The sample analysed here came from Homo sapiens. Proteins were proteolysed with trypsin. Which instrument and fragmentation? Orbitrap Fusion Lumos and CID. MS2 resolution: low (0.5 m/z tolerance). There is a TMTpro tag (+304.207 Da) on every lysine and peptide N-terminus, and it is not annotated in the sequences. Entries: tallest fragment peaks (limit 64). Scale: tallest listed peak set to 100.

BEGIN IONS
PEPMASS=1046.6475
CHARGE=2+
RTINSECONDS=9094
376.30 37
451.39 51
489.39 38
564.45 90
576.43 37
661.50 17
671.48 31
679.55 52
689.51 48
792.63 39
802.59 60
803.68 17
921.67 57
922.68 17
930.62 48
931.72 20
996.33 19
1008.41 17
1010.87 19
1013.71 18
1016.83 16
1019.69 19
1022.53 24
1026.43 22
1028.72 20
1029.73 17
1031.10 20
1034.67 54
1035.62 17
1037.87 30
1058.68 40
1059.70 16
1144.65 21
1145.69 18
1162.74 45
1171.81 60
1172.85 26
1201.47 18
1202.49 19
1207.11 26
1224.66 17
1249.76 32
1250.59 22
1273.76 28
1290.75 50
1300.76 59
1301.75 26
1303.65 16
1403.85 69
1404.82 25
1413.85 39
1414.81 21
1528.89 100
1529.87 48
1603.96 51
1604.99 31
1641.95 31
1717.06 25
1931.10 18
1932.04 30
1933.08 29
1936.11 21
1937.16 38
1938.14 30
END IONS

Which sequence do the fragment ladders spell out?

The neutral mass of the precursor (m/z 1046.6475, 2+) is 2091.280 Da.

y ladder (C-terminus first), start = water + proton (19.018):
y1 451.39: +432.37 = K(+304.21)
y2 564.45: +113.06 = L/I
y3 679.55: +115.10 = D
y4 792.63: +113.08 = L/I
y5 921.67: +129.04 = E
y6 1034.67: +113.00 = L/I
y7 1162.74: +128.07 = Q
y8 1290.75: +128.01 = Q
y9 1403.85: +113.10 = L/I
y11 1603.96: +200.11 = a mass that would fit A + E, or C + P, or L/I + S, or T + V
y12 1717.06: +113.10 = L/I
Whole peptide (MH+) minus the last y ion: 375.23 = A with the terminal +304.21

With a proton (1.007) as the starting point, the b ladder from the N-terminus reads:
b1 376.30: +375.29 = A with the terminal +304.21
b2 489.39: +113.09 = L/I
b3 576.43: +87.04 = S
b4 689.51: +113.08 = L/I
b5 802.59: +113.08 = L/I
b6 930.62: +128.03 = Q
b7 1058.68: +128.06 = Q
b8 1171.81: +113.13 = L/I
b9 1300.76: +128.95 = E
b10 1413.85: +113.09 = L/I
b11 1528.89: +115.04 = D
b12 1641.95: +113.06 = L/I
What is left from the last b ion to MH+ less water: 432.33 = K(+304.21)

Result: AISILQQIELDLK, 2091.280 Da (calculated). These steps cannot tell L from I.

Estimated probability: 99%
Annotated peaks: {"b11": 1528.89, "y2": 564.45, "y9": 1403.85, "b8": 1171.81, "b5": 802.59, "b9": 1300.76, "y5": 921.67, "y6": 1034.67, "y3": 679.55, "y1": 451.39, "y11": 1603.96, "y8": 1290.75, "b4": 689.51, "b6": 930.62, "b11 iso1": 1529.87, "y7": 1162.74, "b7": 1058.68, "y4": 792.63, "b10": 1413.85, "b2": 489.39, "b1": 376.30, "b3": 576.43, "y11 iso1": 1604.99, "b12": 1641.95, "b4-H2O": 671.48, "p-H2O++": 1037.87, "y8-NH3": 1273.76, "b9 iso1": 1301.75, "b8 iso1": 1172.85, "y12": 1717.06, "y9 iso1": 1404.82, "y7-H2O": 1144.65, "b10 iso1": 1414.81, "b6 iso1": 931.72, "a4 or y3-H2O": 661.50, "y6 iso1": 1035.62, "y5 iso1": 922.68, "b5 iso1": 803.68, "b7 iso1": 1059.70}